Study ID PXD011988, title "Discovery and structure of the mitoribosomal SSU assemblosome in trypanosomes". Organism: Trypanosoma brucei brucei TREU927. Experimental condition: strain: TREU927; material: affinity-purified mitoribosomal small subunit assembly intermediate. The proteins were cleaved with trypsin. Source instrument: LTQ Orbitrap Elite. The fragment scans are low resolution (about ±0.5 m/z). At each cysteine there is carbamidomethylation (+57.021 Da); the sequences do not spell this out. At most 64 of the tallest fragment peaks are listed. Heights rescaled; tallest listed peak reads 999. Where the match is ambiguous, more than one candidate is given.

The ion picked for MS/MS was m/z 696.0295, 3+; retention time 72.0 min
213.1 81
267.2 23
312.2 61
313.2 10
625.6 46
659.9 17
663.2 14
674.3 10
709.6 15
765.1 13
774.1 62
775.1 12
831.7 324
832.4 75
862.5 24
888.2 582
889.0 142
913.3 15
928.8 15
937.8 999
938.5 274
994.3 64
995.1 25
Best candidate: VLVLDEVDDLLSTNHFEK (confidence 99%)
Chemical formula: C93H148N22O32
Calculated monoisotopic mass: 2085.0630 Da
Error: +1.8 ppm
Share of listed intensity explained: 77%
Cleavages seen: 6 of 17
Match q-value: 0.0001
From protein: ATP-dependent RNA helicase (Tb10.6k15.3650, Q38AQ5)
Species: Trypanosoma brucei
Order taken from the database: E6-L11, S12-K18
Assigned peaks: 937.8 -> y16++ | 888.2 -> y15++ | 831.7 -> y14++ | 213.1 -> b2 | 994.3 -> y17++ | 774.1 -> y13++ | 312.2 -> b3 | 625.6 -> y16+++ | 862.5 -> y7